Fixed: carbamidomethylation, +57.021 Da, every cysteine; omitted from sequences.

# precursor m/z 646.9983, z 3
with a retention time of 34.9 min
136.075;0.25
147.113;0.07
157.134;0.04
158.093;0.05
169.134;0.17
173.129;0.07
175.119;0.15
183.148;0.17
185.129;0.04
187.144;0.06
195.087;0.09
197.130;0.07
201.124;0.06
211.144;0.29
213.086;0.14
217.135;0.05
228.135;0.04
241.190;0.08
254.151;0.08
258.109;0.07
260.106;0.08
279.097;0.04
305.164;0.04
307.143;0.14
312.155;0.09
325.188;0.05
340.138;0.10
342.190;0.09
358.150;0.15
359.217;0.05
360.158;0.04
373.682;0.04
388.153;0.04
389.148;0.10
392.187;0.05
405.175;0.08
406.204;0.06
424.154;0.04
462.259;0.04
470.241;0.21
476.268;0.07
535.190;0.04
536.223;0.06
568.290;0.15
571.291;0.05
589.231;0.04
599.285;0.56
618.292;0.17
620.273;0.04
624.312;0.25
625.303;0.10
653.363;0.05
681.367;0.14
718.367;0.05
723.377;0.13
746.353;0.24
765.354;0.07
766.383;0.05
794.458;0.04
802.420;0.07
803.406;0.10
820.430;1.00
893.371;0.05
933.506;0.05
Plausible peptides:
1. [Delta:H(2)C(2)]-LAMQEFM[Oxidation]ILPVGASSFR	90%
Mods: an acetaldehyde adduct on the N-terminus and oxidation on M7; Backbone bonds with an ion: 9 of 16; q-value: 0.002; Order taken from the database: L1-A2, M3-Q4, M7-I8, G12-F16
Fragment ions: 158.09 -> y1-NH3 | 169.13 -> int. PV-CO | 175.12 -> y1 | 183.15 -> a2 | 197.13 -> int. PV | 211.14 -> b2 | 228.14 -> int. VGA | 254.15 -> int. PVG | 258.11 -> int. QE | 260.11 -> int. MQ | 305.16 -> y2-NH3 | 325.19 -> int. PVGA | 389.15 -> int. MQE | 405.18 -> int. QEF | 424.15 -> int. EFM[Oxidation] | 470.24 -> b4 | 571.29 -> a5 | 599.29 -> b5 | 624.31 -> y6 | 723.38 -> y7 | 746.35 -> b6 | 802.42 -> y8-H2O | 803.41 -> y8-NH3 | 820.43 -> y8 | 933.51 -> y9

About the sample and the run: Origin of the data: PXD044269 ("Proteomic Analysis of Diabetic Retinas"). Sample organism: Mus musculus. The proteins underwent trypsin digestion. Acquired on LTQ Orbitrap Velos with HCD.